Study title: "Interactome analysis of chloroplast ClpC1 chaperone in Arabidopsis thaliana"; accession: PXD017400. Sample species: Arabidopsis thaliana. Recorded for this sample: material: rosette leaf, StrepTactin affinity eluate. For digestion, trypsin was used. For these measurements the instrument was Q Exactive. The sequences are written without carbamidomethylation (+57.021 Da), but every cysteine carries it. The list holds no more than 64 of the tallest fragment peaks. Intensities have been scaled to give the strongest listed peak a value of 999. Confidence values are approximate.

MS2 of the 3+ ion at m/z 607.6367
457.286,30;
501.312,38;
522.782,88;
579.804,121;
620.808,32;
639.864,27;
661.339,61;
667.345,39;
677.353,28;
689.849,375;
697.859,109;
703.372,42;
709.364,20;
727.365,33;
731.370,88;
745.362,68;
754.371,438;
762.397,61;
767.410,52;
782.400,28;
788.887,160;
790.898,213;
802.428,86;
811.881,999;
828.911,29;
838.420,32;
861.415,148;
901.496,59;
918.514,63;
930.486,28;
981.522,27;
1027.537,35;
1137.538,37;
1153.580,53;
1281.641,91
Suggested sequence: VVDEGYNPS[+27.9949]YGARPLR, doubtful
Observed mass: 1819.888 Da
Peak assignments:
522.782,y9(2+)
579.804,y10(2+)
661.339,y11(2+)
689.849,y12(2+)
745.362,y13-H2O(2+)
754.371,y13(2+)
811.881,y14(2+)
861.415,y15(2+)
930.486,y8-NH3
1027.537,y9-NH3